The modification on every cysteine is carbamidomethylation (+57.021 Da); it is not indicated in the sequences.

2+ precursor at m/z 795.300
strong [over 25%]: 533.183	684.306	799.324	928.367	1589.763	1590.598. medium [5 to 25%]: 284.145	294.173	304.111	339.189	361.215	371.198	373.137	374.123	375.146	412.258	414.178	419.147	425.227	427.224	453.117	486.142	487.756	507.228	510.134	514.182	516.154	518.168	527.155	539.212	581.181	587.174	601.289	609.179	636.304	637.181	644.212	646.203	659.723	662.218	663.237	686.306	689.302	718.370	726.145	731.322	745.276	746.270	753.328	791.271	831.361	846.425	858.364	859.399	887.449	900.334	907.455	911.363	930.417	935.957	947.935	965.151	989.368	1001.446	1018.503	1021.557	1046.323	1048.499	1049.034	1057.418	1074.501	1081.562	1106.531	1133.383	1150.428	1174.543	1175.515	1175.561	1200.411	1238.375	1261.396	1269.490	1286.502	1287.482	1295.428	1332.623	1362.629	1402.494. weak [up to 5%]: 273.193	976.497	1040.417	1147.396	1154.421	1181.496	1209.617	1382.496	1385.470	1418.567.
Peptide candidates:
#1 TSDDNEEN[Deamidated]GSDMFK [0.99]
Modifications: deamidation on N8
Elemental formula: C62H92N16O31S
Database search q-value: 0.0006
Neutral mass: 1588.585 Da
Residues the ladder does not order: T1-D3, G9-D11, M12-K14
Interpreted peaks:
425.227 y3
684.306 y6
799.324 y7
928.367 y8
1057.418 y9
1286.502 y11
304.111 b3
419.147 b4
533.183 b5
662.218 b6
791.271 b7
911.363 y8-NH3
1154.421 y10-NH3
516.154 b5-NH3
644.212 b6-H2O
373.137 internal NEE
374.123 internal EEN[Deamidated]

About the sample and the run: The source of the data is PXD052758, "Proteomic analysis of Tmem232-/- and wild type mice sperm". Sample organism: Mus musculus. Experimental condition: material: sperm from caudal epididymis; time: 8 weeks old; multiplexed genotypes: Tmem232 knockout and wild type. Proteins were cut into peptides with trypsin. The measurements were made on timsTOF Pro. Where isotope peaks gave a fragment's charge, it was converted to its singly charged m/z.